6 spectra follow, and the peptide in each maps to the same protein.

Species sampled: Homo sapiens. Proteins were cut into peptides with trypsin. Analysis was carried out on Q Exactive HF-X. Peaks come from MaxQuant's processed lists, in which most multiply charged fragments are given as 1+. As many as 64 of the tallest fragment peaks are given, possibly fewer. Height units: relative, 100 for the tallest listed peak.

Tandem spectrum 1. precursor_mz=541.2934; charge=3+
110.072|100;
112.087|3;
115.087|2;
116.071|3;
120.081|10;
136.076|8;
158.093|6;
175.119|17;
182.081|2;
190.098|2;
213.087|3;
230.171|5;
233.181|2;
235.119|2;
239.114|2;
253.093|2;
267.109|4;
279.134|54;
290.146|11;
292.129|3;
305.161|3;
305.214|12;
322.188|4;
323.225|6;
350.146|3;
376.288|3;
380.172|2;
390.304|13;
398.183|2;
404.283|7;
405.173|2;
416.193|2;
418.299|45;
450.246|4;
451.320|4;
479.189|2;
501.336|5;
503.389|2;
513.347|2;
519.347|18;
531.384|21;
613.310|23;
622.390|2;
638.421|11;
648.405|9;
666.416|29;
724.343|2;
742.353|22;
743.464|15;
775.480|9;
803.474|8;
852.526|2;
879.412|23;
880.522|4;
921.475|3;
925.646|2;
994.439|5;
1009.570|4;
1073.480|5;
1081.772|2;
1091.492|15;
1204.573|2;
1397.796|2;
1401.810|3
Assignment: [TMTpro]-LLPDHEYQFR
ID confidence: 0.99
Close rivals: nothing close
Explained peaks: 110.07: immonium H; 112.09: immonium R-NH3; 120.08: immonium F; 136.08: immonium Y; 158.09: y1-NH3; 175.12: y1; 213.09: PD internal; 239.11: HE-CO internal; 253.09: DH internal; 267.11: HE internal; 292.13: YQ internal; 305.16: y2-NH3; 305.21: tag ion; 322.19: y2; 350.15: PDH internal; 390.30: a1; 418.30: b1; 450.25: y3; 479.19: PDHE internal; 503.39: a2; 531.38: b2; 613.31: y4; 724.34: y5-H2O; 742.35: y5; 743.46: b4; 852.53: a5; 879.41: y6; 880.52: b5; 994.44: y7; 1009.57: b6; 1073.48: y8-H2O; 1091.49: y8; 1204.57: y9

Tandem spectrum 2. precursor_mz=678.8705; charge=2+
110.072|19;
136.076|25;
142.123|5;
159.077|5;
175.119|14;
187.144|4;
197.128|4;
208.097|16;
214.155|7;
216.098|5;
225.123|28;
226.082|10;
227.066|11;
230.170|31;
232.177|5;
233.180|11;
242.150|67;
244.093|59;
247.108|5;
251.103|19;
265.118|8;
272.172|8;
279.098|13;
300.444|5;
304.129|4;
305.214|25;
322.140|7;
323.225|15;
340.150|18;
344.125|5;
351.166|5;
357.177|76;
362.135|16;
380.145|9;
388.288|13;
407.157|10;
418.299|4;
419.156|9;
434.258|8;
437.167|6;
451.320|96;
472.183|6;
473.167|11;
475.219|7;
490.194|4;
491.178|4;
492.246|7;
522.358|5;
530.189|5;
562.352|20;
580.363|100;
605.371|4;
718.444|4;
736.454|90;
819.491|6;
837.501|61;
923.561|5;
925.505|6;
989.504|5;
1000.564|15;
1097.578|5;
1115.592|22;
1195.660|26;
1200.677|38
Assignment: LQDYTGVEK[TMTpro]
ID confidence: 0.99
Close rivals: nothing close
Explained peaks: 136.08: immonium Y; 159.08: TG internal; 214.16: a2; 216.10: QD-CO internal; 225.12: b2-NH3; 242.15: b2; 244.09: QD internal; 247.11: YT-H2O internal; 251.10: DY-CO internal; 265.12: YT internal; 279.10: DY internal; 304.13: YTG-H2O internal; 305.21: tag ion; 322.14: YTG internal; 340.15: b3-NH3; 357.18: b3; 362.14: DYT-H2O internal; 380.15: DYT internal; 407.16: QDY internal; 437.17: DYTG internal; 451.32: y1; 562.35: y2-H2O; 580.36: y2; 718.44: y4-H2O; 736.45: y4; 819.49: y5-H2O; 837.50: y5; 1000.56: y6; 1097.58: y7-H2O; 1115.59: y7

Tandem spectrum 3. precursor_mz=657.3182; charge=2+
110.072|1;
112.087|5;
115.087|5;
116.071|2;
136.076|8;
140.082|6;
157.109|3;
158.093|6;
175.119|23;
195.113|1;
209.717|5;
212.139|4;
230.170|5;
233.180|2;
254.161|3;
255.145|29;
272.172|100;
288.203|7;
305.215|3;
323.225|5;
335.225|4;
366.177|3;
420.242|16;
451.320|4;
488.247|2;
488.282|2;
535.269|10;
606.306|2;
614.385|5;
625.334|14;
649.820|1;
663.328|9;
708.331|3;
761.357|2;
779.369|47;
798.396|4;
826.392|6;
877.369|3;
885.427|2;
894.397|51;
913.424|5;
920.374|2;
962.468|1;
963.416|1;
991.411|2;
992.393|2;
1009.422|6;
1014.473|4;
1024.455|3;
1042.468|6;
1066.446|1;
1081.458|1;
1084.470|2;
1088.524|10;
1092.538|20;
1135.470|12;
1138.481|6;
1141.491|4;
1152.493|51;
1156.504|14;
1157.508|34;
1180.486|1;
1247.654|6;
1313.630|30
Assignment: [TMTpro]-N[Deamidated]DAGYSEPR
ID confidence: 0.99
Close rivals: nothing close
Explained peaks: 112.09: immonium R-NH3; 136.08: immonium Y; 157.11: y1-H2O; 158.09: y1-NH3; 175.12: y1; 254.16: y2-H2O; 255.15: y2-NH3; 272.17: y2; 305.22: tag ion; 420.24: b1; 488.25: y4; 535.27: b2; 606.31: b3; 663.33: b4; 708.33: y6; 761.36: y7-H2O; 779.37: y7; 798.40: a5; 826.39: b5; 877.37: y8-NH3; 885.43: a6; 894.40: y8; 913.42: b6; 1014.47: a7; 1024.46: b7-H2O; 1042.47: b7; 1313.63: p

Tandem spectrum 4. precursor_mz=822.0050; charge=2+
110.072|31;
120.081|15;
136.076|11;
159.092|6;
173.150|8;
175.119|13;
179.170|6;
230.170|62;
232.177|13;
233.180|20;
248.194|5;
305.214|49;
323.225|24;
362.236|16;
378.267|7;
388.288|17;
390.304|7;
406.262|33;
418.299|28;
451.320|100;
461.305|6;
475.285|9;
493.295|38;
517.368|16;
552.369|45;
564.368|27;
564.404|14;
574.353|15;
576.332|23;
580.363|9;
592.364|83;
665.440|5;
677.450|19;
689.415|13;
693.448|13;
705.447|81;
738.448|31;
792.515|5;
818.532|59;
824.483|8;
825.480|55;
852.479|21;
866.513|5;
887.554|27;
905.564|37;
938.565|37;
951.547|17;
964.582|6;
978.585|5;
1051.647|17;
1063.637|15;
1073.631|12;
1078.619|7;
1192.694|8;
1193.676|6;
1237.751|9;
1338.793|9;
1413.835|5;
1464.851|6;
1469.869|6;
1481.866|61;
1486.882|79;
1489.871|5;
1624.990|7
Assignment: [TMTpro]-TSVILSWTK[TMTpro]
ID confidence: 0.99
Close rivals: nothing close
Explained peaks: 159.09: immonium W; 305.21: tag ion; 378.27: a1; 406.26: b1; 451.32: y1; 475.29: b2-H2O; 493.30: b2; 552.37: y2; 564.37: a3; 574.35: b3-H2O; 592.36: b3; 677.45: a4; 705.45: b4; 738.45: y3; 818.53: b5; 825.48: y4; 887.55: b6-H2O; 905.56: b6; 938.57: y5; 1051.65: y6; 1073.63: b7-H2O; 1192.69: b8; 1237.75: y8

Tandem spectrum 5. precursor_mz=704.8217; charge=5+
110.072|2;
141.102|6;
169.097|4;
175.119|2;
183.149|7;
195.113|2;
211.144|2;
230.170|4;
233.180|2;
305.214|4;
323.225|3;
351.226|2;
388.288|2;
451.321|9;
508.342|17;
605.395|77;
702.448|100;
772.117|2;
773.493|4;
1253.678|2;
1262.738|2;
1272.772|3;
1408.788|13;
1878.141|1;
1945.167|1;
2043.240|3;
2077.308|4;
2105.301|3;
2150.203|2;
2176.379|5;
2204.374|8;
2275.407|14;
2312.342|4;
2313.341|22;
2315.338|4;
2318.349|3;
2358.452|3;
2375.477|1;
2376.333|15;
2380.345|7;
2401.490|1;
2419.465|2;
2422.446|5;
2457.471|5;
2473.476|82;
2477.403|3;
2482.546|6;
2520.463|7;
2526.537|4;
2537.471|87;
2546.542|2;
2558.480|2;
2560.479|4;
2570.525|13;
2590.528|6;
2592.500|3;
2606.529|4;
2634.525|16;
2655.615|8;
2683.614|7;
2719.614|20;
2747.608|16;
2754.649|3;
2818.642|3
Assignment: [TMTpro]-GSGK[TMTpro]PSRPSK[TMTpro]PIVAM[Oxidation]DPIAPPGK[TMTpro]
ID confidence: 0.90
Close rivals: [TMTpro]-GSGK[TMTpro]PSRPSK[TMTpro]PIVAMDP[Oxidation]IAPPGK[TMTpro] 0.05
Positional isomers that this scan does not fully resolve.
Explained peaks (best match): 141.10: AP-CO internal; 169.10: AP internal; 183.15: PI-CO internal; 195.11: PP internal; 211.14: PI internal; 305.21: tag ion; 451.32: y1; 508.34: y2; 605.40: y3; 702.45: y4; 773.49: y5; 1878.14: b10-NH3; 2077.31: a12; 2105.30: b12; 2176.38: a13; 2204.37: b13; 2275.41: b14; 2358.45: b15-CH4SO; 2422.45: b15; 2473.48: b16-CH4SO; 2520.46: b16-NH3; 2537.47: b16; 2570.53: b17-CH4SO; 2606.53: a17; 2634.53: b17; 2683.61: b18-CH4SO; 2719.61: a18; 2747.61: b18; 2754.65: b19-CH4SO; 2818.64: b19

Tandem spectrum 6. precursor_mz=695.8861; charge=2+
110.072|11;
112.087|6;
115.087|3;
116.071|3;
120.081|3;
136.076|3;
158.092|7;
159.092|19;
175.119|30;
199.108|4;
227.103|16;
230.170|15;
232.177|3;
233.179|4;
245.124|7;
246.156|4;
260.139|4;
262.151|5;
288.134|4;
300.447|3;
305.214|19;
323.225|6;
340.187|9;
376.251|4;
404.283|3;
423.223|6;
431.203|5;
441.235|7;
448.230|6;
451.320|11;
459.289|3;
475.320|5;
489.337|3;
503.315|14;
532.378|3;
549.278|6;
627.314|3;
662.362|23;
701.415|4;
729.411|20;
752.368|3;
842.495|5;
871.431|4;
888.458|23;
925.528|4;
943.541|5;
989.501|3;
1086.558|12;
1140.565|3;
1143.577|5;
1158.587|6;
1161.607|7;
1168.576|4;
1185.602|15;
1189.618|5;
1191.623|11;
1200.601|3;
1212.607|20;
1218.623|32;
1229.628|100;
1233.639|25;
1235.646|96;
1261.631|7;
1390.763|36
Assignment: [TMTpro]-PTPEITWSR
ID confidence: 0.99
Close rivals: nothing close
Explained peaks: 112.09: immonium R-NH3; 158.09: y1-NH3; 159.09: immonium W; 175.12: y1; 245.12: y2-NH3; 262.15: y2; 305.21: tag ion; 340.19: PEI internal; 431.20: y3-NH3; 441.24: TPEI internal; 448.23: y3; 475.32: a2; 503.32: b2; 549.28: y4; 627.31: PEITW internal; 662.36: y5; 701.42: a4; 729.41: b4; 842.50: b5; 871.43: y7-NH3; 888.46: y7; 925.53: b6-H2O; 943.54: b6; 989.50: y8; 1390.76: p

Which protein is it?
Titin (TTN, Q8WZ42).